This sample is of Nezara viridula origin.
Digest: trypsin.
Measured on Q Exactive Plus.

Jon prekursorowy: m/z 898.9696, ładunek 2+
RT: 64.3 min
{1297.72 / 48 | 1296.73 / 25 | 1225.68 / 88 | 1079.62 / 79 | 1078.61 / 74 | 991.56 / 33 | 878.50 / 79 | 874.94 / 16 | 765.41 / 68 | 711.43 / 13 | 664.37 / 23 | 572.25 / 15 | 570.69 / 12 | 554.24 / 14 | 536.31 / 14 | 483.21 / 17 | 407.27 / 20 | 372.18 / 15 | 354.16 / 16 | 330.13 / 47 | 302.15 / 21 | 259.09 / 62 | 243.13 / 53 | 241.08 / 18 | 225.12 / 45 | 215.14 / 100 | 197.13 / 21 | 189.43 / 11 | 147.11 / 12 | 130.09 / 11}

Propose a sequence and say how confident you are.
1. EIEEAFSILTQEFLK (99%)

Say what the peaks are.
130.09 [y1-NH3] | 147.11 [y1] | 215.14 [a2] | 225.12 [b2-H2O] | 241.08 [int. EE-H2O] | 243.13 [b2] | 259.09 [int. EE] | 330.13 [int. EEA] | 354.16 [b3-H2O] | 372.18 [b3] | 407.27 [y3] | 483.21 [b4-H2O] | 536.31 [y4] | 554.24 [b5-H2O] | 572.25 [b5] | 664.37 [y5] | 765.41 [y6] | 878.50 [y7] | 991.56 [y8] | 1078.61 [y9] | 1079.62 [y9 isotope] | 1225.68 [y10] | 1296.73 [y11]

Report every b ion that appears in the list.
b2, b3 and b5.

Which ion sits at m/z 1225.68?
Peak at m/z 1225.68, assigned y10: the last 10 residues (FSILTQEFLK), charge 1+.

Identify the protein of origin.
Neuropeptide (NEZAVI_LOCUS15864, A0A9P0HV58), residues 107 to 121.